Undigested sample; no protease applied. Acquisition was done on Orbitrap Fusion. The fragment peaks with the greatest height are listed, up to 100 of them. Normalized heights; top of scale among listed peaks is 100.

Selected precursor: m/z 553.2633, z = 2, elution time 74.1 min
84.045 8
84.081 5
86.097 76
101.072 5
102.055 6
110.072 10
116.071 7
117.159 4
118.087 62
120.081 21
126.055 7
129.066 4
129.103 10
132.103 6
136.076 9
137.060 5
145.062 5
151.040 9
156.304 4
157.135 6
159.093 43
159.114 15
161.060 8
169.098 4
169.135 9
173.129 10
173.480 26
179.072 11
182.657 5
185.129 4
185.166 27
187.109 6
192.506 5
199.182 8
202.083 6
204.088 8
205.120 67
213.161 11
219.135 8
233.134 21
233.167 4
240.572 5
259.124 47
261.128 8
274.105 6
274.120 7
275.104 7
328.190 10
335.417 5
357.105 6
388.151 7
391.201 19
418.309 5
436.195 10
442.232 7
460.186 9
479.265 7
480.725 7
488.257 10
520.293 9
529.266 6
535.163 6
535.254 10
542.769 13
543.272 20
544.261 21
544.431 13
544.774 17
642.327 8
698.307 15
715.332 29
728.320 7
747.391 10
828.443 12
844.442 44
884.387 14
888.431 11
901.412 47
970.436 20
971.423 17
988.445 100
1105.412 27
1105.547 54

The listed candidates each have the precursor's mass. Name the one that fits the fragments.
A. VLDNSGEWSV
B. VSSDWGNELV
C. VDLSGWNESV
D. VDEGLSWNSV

A: VLDNSGEWSV.

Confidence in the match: 99%
Interpreted peaks:
immonium E-H2O 84.045
immonium L/I 86.097
immonium E 102.055
y1 118.087
SG internal 145.062
immonium W 159.093
a2 185.166
y2-H2O 187.109
NS internal 202.083
y2 205.120
b2 213.161
SGE internal 274.105
WS internal 274.120
b3 328.190
NSGE internal 388.151
y3 391.201
b4 442.232
SGEW internal 460.186
b5 529.266
parent-H2O++ 544.261
b7-NH3 698.307
b7 715.332
b8-NH3 884.387
b8 901.412
b9-H2O 970.436
b9-NH3 971.423
b9 988.445